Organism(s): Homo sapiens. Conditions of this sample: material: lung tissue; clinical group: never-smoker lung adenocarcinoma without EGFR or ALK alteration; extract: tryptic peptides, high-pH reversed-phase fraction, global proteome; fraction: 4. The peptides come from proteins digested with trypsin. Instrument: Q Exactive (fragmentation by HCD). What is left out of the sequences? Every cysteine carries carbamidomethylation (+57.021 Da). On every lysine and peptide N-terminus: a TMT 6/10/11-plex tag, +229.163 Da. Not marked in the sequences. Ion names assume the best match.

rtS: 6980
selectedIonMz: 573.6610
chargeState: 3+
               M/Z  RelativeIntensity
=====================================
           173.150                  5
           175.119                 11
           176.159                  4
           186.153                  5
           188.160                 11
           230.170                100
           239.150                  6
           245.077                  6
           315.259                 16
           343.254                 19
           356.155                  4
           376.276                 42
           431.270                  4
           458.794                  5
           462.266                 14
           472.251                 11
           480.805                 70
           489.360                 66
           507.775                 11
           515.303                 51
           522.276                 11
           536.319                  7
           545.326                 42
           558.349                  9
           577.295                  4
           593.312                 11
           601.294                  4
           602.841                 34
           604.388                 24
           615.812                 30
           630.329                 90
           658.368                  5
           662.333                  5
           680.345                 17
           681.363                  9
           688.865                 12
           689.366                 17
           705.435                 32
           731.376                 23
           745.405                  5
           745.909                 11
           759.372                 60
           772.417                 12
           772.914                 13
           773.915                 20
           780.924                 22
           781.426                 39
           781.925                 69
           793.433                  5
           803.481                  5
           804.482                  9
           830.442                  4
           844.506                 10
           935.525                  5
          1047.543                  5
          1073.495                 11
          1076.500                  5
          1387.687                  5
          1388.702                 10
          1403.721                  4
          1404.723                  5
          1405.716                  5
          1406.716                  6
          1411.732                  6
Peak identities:
ion	m/z
y1 +K	376.276
y2 +L	489.360
y3 +D	604.388
y4 +T	705.435
y5 2+ +R	431.270
y6 2+ +V	480.805
y7 2+ +E	545.326
y8 2+ +D	602.841
y10 2+ +GD	688.865
b1 +L	343.254
b3 +GD	515.303
b4 +D	630.329
b5 +E	759.372
b7 2+ +VR	507.775
b9 2+ +TD	615.812
y5-NH3	844.506
y7-H2O 2+	536.319
y10-NH3 2+	680.345
a1	315.259
a5	731.376
int(DE)	245.077
int(VRTD)	472.251
intact tag	230.170
y10 2+ isotope	689.366
Best candidate: LGDDEVRTDLK [99%]
Mods: only the fixed ones | Monoisotopic mass: 1717.9616 Da | Explained intensity: 66% | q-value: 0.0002 | Residues whose order the peaks leave open: G2-D3